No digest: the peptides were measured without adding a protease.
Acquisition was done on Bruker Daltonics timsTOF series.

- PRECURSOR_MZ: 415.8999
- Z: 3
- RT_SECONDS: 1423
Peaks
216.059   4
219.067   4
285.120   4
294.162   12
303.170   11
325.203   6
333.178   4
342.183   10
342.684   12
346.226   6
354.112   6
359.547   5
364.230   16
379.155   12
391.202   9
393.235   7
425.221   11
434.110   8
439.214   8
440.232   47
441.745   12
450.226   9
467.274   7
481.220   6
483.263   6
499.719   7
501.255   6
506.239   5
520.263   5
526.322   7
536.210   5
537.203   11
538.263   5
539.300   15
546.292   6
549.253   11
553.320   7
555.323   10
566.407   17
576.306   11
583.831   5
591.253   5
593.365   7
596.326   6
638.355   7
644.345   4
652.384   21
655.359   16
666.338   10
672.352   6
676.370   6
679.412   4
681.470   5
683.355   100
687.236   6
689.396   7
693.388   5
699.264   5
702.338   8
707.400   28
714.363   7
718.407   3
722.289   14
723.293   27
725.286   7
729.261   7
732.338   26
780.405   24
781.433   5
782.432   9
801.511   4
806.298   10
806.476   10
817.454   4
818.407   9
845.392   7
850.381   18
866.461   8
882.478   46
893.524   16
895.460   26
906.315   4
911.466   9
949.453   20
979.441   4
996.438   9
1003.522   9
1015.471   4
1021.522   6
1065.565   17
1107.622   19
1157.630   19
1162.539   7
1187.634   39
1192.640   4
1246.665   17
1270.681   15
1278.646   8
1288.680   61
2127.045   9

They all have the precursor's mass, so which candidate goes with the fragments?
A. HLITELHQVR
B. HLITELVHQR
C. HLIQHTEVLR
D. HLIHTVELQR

B, which is HLITELVHQR. The b and y ion matches total 7 for A, 10 for B, 3 for C and 4 for D.

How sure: fairly confident, 90%
Peak annotations: y2 (303.170), y3 (440.232), y4 (539.300), y5 (652.384), y6 (781.433), y6 2+ (391.202), y7 (882.478), y7 2+ (441.745), b3 (364.230), b6 (707.400), b7 (806.476), y9-NH3 2+ (546.292), b3-H2O (346.226), b5-H2O (576.306), b6-H2O (689.396), a6 (679.412)